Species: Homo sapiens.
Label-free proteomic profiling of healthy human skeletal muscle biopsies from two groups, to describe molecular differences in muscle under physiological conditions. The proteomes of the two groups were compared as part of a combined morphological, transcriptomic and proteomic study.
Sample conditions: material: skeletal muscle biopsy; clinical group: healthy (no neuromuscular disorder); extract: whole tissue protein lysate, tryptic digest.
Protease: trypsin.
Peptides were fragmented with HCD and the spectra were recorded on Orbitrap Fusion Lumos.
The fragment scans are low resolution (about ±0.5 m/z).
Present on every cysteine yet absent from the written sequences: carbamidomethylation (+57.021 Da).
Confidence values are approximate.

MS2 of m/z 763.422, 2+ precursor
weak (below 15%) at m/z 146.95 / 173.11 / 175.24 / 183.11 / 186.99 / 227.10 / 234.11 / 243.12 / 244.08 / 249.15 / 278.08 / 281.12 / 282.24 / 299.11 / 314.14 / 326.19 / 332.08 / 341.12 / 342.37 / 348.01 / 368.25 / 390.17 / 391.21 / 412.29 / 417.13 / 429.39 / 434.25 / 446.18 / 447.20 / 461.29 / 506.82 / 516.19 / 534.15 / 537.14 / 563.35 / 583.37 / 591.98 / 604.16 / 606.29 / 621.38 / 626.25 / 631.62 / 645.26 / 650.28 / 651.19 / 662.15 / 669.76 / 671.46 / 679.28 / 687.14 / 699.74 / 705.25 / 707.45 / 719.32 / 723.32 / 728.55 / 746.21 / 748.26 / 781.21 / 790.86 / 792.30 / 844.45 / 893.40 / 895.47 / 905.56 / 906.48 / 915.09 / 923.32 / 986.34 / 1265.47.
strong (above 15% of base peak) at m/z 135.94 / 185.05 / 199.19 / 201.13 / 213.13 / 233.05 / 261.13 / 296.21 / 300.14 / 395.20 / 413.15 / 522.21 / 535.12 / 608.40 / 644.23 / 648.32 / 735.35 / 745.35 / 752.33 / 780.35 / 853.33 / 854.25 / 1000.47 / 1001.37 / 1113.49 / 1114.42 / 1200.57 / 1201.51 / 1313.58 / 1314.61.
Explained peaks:
* 146.95 = y1
* 278.08 = y2
* 391.21 = y3
* 522.21 = y4
* 651.19 = y5
* 752.33 = y6
* 853.33 = y7
* 1000.47 = y8
* 1113.49 = y9
* 1200.57 = y10
* 1313.58 = y11
* 213.13 = b2
* 326.19 = b3
* 413.15 = b4
* 395.20 = b4-H2O
* 185.05 = a2
* 854.25 = y7+i
* 1001.37 = y8+i
* 1114.42 = y9+i
* 1201.51 = y10+i
* 1314.61 = y11+i
Matches:
  VLLSLFTTEMLMK (prob. 99%)
Elemental formula: C70H120N14O19S2; Theoretical neutral mass: 1524.8296 Da; Protein: Voltage-dependent L-type calcium channel subunit alpha-1S (CACNA1S, Q13698); Protein positions: 470-482; Taxon: Homo sapiens